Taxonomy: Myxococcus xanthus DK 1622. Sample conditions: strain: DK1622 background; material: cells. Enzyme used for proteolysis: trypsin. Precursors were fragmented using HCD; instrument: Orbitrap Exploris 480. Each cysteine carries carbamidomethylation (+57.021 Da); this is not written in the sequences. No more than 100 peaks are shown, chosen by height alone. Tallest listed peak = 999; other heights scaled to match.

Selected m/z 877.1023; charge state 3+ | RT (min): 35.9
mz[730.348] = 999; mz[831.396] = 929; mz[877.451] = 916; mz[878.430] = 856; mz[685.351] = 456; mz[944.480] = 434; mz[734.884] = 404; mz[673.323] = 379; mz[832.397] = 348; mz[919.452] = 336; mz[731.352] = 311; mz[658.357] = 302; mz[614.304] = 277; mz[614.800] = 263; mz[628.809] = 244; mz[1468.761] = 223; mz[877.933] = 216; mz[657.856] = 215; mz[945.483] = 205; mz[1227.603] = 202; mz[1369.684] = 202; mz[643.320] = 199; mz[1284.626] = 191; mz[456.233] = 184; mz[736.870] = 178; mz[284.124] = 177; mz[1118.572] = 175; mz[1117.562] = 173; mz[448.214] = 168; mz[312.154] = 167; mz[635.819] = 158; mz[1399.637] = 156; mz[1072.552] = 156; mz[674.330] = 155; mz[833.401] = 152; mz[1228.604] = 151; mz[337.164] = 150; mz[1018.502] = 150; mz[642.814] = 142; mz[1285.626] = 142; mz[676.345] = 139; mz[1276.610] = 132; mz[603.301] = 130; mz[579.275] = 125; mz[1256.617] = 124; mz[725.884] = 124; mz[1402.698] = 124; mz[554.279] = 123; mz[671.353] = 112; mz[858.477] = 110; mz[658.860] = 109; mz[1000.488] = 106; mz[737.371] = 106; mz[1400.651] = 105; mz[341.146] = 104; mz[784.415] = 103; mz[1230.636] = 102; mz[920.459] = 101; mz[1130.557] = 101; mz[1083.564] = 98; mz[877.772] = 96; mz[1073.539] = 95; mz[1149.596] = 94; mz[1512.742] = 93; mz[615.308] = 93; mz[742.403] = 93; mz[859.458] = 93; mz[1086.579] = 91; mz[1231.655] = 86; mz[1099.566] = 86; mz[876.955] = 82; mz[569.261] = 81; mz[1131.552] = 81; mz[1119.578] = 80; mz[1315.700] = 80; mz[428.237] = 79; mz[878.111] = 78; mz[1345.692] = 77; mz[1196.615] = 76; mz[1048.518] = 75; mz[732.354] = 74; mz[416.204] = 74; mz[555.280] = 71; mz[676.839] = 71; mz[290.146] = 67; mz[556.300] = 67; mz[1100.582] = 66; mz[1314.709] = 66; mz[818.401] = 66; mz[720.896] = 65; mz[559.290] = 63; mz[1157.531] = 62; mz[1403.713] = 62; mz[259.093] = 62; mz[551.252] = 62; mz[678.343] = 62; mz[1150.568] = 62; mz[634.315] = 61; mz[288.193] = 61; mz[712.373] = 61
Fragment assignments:
m/z 290.15: y2+ +DR
m/z 448.21: y4+ +GT
m/z 673.32: y6+ +PQ
m/z 337.16: y6++
m/z 730.35: y7+ +G
m/z 831.40: y8+ +T
m/z 416.20: y8++
m/z 944.48: y9+ +L
m/z 1073.54: y10+ +E
m/z 1130.56: y11+ +G
m/z 1227.60: y12+ +P
m/z 614.30: y12++
m/z 1284.63: y13+ +G
m/z 642.81: y13++
m/z 1399.64: y14+ +D
m/z 1512.74: y15+ +L
m/z 456.23: b5+
m/z 603.30: b6+ +F
m/z 818.40: b9+ +GGT
m/z 1018.50: b11+ +SL
m/z 1117.56: b12+ +V
m/z 1230.64: b13+ +L
m/z 1345.69: b14+ +D
m/z 1402.70: b15+ +G
m/z 1000.49: b11-H2O+
m/z 1099.57: b12-H2O+
m/z 284.12: int. PGE
m/z 341.15: int. GPGE
m/z 555.28: int. PGELTG
m/z 559.29: int. PVFGGT
m/z 643.32: y13++ M+1
m/z 674.33: y6+ M+1
m/z 731.35: y7+ M+1
m/z 732.35: y7+ M+2
m/z 832.40: y8+ M+1
m/z 833.40: y8+ M+2
m/z 945.48: y9+ M+1
m/z 1118.57: b12+ M+1
m/z 1119.58: b12+ M+2
m/z 1131.55: y11+ M+1
m/z 1228.60: y12+ M+1
m/z 1285.63: y13+ M+1
m/z 1400.65: y14+ M+1
Likeliest peptide: AGMPVFGGTSLVLDGPGELTGPQGTDR
Chance of being right: 99%
Modified residues: none
Chemical formula: C113H181N31O39S
Monoisotopic mass: 2628.2854 Da
Error: -0.1 ppm
From protein: Lipoprotein (MXAN_1561, Q1DC10)
Position in protein: 251-277
Observed mass: 2628.285 Da
Order not fixed by the main ion series: A1-V5, G7-T9, S10-L11, P22-Q23, G24-T25, D26-R27